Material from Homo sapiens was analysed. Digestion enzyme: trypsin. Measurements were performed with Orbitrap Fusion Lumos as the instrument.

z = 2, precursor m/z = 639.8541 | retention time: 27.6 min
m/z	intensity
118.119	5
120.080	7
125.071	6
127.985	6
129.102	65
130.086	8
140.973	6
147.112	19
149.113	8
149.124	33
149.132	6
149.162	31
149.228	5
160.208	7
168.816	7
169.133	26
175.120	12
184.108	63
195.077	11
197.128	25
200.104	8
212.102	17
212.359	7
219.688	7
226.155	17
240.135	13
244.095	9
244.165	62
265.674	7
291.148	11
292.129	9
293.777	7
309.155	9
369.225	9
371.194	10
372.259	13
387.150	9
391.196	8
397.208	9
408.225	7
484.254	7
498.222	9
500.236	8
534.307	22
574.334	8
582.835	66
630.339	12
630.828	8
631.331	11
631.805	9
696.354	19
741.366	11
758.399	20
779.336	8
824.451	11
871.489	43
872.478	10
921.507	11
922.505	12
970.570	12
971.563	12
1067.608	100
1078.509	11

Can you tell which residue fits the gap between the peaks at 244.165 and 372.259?
The step is 128.094; lysine (K) has residue mass 128.095 and matches it.

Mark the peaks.
ion	m/z
y1	147.112
y2	244.165
y3	372.259
y5	630.339
y6	758.399
y7	871.489
y9	1067.608
y9++	534.307
y10++	582.835
b2	212.102
b3	309.155
b4	408.225
y1-H2O	129.102
y1-NH3	130.086
y2-H2O	226.155
y6-NH3	741.366
y6-NH3++	371.194
b2-NH3	195.077
b3-H2O	291.148
b3-NH3	292.129
b4-NH3	391.196
a2	184.108
internal PV-CO	169.133
internal PV	197.128
internal QEE	387.150
internal IQEE	500.236
internal PVIQEE	696.354

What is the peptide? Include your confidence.
NPPVIQEEKPK
Reliability: almost certain, 99%

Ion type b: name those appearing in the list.
b2, b3 and b4.

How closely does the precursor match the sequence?
The deviation from the calculated m/z of 639.8563 is -3.4 ppm.

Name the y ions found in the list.
y1, y2, y3, y5, y6, y7, y9 and y10.